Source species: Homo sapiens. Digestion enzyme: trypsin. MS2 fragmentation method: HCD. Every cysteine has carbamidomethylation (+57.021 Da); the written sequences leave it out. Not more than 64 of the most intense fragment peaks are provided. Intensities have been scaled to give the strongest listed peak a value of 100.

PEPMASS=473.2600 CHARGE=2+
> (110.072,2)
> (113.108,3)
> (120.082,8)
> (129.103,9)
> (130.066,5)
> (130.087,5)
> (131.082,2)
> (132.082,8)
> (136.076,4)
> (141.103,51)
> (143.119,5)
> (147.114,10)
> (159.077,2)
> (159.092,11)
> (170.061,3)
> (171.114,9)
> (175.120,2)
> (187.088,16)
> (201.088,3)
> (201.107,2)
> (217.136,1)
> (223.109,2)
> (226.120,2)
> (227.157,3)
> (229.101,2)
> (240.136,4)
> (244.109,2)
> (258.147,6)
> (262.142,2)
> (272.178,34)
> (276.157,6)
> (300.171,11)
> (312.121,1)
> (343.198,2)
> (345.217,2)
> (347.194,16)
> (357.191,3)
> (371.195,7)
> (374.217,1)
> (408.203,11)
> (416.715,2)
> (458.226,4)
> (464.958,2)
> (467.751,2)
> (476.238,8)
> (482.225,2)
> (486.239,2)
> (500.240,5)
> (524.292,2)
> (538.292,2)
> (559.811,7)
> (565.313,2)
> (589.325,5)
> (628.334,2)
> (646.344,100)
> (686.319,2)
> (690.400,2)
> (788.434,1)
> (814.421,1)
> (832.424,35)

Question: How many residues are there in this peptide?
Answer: Peptide length = 8 residues.

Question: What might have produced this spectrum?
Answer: LWGLEAQ[Deamidated]K (confident)

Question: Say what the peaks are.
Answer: y1-H2O at 129.10; y1-NH3 at 130.09; int(GL-CO) at 143.12; y1 at 147.11; immonium W at 159.09; int(GL) at 171.11; int(EA) at 201.09; int(WG) at 244.11; y2-H2O at 258.15; a2 at 272.18; y2 at 276.16; b2 at 300.17; y3 at 347.19; b3 at 357.19; int(GLEA) at 371.20; y7-NH3 2+ at 408.20; y7 2+ at 416.72; y4-H2O at 458.23; y4 at 476.24; int(WGLE) at 486.24; y5 at 589.33; y6-H2O at 628.33; y6 at 646.34; y7-H2O at 814.42; y7 at 832.42

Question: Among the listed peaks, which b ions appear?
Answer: b2 and b3.

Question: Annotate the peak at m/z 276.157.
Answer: The m/z 276.157 peak is y2, meaning the last 2 residues (QK), charge 1+.

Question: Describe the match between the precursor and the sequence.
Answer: Error in ppm: +9.2 (calculated m/z 473.2556).